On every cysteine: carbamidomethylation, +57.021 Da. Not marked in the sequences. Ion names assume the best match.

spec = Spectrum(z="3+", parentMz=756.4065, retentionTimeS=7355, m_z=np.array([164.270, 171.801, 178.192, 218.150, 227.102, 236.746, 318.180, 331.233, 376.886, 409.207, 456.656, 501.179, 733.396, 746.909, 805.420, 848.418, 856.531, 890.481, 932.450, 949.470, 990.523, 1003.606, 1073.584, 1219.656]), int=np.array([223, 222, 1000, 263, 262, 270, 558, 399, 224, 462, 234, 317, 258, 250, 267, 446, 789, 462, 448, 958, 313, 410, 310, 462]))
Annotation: 218.150 -> y2; 318.180 -> b3; 331.233 -> y3; 733.396 -> y6; 848.418 -> y7; 856.531 -> b8; 932.450 -> y8-NH3; 949.470 -> y8; 1003.606 -> b9; 1073.584 -> b10-NH3; 1219.656 -> b11
Ranked matches:
1. GLFIKPTVFSEVTDNMR(cit)IAK (good, 90%)
Elemental formula: C103H167N25O30S
Precursor error: -2.4 ppm
Intensity explained: 54%
Bonds covered: 9 of 19
Protein: Retinaldehyde dehydrogenase 3 (ALDH1A3, P47895)
Position in protein: 390-409
Taxon: Homo sapiens
Measured neutral mass: 2266.198 Da

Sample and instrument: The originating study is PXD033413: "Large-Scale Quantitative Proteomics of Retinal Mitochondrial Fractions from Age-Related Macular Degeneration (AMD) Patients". The specimen is from Homo sapiens. RPE pellets freeze/thawed, differential centrifugation to organelle-enriched fraction; surfactant cocktail extraction, precipitation, on-pellet tryptic digestion; nano-LC (65 cm C18, 180 min) Orbitrap Fusion Lumos DDA, HCD, 240k MS1 (IonStar label-free). The protease used was trypsin. Instrument: Orbitrap Fusion Lumos.